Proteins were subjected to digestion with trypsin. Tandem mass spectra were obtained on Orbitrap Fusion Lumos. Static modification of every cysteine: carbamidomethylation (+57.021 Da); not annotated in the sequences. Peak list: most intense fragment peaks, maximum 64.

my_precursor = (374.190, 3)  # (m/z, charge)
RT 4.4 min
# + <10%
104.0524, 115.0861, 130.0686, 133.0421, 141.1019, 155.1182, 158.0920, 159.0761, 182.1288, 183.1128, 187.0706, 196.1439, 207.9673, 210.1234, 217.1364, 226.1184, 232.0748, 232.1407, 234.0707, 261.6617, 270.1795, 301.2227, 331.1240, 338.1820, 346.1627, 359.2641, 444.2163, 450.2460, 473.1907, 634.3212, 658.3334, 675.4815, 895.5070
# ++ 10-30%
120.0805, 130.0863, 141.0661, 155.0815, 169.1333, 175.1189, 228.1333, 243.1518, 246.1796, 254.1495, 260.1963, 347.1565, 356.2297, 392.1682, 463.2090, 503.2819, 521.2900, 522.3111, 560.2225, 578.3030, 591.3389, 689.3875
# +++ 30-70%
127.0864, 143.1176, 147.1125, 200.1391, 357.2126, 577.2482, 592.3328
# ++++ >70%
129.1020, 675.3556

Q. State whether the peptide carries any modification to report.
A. No, nothing to report.

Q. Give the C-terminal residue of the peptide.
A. R, arginine.

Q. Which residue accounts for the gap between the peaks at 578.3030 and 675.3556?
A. The difference is 97.0526, which corresponds to proline (P), residue mass 97.0528.

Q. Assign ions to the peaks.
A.
  104.0524 immonium M
  120.0805 immonium F
  158.0920 y1-NH3
  159.0761 a2
  175.1189 y1
  187.0706 b2
  338.1820 y6²⁺
  450.2460 y3
  578.3030 y5
  658.3334 y6-NH3
  675.3556 y6

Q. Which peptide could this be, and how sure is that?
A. ADMKPGAFQR, 99%